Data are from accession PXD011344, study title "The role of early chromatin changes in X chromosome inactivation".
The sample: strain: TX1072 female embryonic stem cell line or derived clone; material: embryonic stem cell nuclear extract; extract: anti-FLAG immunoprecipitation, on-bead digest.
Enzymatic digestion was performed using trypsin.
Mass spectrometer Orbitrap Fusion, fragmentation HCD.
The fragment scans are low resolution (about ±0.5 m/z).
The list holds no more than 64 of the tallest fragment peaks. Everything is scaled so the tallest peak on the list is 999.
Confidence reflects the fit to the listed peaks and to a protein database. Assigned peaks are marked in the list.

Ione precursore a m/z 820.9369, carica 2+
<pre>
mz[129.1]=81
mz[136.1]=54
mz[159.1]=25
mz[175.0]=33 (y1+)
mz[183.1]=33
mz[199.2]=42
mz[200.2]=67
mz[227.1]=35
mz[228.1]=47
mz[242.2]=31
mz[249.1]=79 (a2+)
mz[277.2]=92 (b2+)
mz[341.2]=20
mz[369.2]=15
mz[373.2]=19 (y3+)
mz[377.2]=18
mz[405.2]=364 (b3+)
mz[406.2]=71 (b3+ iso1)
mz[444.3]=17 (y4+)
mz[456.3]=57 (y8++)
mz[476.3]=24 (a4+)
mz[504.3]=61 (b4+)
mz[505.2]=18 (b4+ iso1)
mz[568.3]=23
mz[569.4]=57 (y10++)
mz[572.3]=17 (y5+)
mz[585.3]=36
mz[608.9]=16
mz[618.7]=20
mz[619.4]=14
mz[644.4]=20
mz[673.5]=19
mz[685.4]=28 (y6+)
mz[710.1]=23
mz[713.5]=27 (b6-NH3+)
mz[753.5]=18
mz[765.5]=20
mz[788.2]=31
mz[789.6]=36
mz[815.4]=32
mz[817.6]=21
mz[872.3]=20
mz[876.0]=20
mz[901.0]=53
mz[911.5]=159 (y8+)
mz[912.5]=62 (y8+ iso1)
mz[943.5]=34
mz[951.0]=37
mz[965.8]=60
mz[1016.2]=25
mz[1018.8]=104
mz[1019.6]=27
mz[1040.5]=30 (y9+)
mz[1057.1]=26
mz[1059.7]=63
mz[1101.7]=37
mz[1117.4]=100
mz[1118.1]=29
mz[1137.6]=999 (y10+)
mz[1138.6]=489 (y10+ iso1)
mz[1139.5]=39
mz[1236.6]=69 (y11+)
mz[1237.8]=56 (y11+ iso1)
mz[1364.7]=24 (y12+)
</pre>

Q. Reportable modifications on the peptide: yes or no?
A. Nope.

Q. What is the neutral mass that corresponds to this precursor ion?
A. 1639.859 Da. Working: subtract the proton mass 1.00728 from the m/z, then multiply by 2.

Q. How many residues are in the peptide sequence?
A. Peptide length = 14 residues.

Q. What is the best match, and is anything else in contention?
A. YLQVPEPEIQAPTR 0.99

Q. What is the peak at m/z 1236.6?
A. m/z 1236.6: y11+, the last 11 residues (VPEPEIQAPTR), charge 1+.

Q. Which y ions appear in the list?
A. y1, y3, y4, y5, y6, y8, y9, y10, y11 and y12.